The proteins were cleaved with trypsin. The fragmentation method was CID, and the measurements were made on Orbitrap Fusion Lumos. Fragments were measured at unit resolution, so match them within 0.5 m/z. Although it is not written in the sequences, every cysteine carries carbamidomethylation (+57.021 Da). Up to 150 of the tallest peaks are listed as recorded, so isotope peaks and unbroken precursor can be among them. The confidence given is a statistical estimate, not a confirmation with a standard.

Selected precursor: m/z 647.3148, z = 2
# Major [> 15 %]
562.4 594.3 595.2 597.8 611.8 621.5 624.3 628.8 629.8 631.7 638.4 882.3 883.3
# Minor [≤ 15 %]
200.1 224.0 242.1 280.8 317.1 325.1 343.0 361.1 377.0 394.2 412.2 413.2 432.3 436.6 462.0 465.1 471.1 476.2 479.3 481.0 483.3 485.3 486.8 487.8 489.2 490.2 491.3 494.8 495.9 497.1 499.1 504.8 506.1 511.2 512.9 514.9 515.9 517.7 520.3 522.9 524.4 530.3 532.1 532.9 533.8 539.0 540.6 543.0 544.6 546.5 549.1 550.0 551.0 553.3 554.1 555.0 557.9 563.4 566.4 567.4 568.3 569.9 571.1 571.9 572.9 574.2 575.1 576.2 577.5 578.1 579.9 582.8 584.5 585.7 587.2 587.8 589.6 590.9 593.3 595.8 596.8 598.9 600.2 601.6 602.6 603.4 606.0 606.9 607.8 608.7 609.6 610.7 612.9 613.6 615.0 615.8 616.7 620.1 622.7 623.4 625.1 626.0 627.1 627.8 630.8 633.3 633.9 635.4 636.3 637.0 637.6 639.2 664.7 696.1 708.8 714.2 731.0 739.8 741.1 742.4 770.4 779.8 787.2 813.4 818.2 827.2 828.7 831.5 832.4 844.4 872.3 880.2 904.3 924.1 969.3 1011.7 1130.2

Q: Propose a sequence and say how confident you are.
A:
1. LGPGSPAYTM(+15.99)GAR | 95%

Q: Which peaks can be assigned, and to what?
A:
mz,ion
562.4,y11++ or b7-H2O
638.4,precursor-H2O++
882.3,y8
883.3,y8 isotope
412.2,b5
590.9,y12++
394.2,b5-H2O
844.4,b9
413.2,b5 isotope

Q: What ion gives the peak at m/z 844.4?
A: The peak at m/z 844.4 is the ion b9, which here means the first 9 residues (LGPGSPAYT), charge 1+.